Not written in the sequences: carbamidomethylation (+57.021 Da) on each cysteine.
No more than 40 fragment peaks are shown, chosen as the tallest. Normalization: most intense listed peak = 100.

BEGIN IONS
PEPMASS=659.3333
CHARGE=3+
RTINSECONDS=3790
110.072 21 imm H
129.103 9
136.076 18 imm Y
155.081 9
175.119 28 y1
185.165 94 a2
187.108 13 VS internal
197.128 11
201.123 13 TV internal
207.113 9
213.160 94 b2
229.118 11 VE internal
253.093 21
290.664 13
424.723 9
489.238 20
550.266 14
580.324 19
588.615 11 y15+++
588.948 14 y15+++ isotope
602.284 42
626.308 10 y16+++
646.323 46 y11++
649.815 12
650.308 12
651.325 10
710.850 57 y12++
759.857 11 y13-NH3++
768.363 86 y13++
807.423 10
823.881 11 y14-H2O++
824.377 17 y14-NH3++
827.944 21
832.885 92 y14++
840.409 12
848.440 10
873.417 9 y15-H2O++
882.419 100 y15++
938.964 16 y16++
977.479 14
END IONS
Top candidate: VLVEN(deam)EHRGSQTVSYTR (0.90)
Formula: C83H134N26O30; Monoisotopic mass: 1974.9759 Da; Bond coverage: 7 of 16; Protein: IgGFc-binding protein (FCGBP, Q9Y6R7); Protein positions: 905-921; Protein's organism: Homo sapiens; Neutral mass: 1974.978 Da

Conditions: organism=Homo sapiens. Experimental condition: material: colorectal tissue, microdissected cells (FFPE); clinical group: adenoma. The enzyme used for digestion was trypsin. The fragments were produced by HCD.